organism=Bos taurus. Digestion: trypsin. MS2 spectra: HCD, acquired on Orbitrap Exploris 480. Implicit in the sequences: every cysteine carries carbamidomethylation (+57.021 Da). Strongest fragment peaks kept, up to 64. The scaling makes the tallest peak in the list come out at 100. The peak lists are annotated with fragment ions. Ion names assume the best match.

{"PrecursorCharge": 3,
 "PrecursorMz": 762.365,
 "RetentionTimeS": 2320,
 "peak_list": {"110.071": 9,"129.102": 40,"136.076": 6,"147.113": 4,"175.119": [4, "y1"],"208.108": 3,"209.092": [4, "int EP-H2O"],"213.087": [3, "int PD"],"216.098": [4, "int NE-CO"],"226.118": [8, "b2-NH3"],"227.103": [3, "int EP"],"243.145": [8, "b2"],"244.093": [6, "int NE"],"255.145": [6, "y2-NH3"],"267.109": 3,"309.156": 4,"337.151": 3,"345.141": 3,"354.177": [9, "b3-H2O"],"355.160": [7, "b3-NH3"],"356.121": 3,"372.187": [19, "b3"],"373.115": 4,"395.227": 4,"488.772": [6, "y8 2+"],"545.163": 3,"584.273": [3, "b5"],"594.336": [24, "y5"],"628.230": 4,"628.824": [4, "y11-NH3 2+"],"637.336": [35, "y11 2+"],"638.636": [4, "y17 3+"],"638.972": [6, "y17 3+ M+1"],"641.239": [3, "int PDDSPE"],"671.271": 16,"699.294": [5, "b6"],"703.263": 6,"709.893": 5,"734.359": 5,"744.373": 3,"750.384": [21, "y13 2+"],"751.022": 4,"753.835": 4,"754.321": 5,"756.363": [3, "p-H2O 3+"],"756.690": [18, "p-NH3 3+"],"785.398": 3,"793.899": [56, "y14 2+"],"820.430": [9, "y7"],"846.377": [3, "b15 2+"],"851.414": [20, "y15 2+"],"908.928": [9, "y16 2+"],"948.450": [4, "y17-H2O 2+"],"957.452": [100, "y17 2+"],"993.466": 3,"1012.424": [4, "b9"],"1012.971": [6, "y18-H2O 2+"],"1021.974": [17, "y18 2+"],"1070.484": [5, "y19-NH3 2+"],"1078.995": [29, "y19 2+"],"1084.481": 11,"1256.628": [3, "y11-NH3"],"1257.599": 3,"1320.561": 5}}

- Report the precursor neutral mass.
  2284.073 Da, i.e. (m/z − 1.00728) × 3.

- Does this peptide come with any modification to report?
  No, nothing to report.

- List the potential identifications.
  KNEPDDSPEPAERPEPPQPR
Certainty: 99%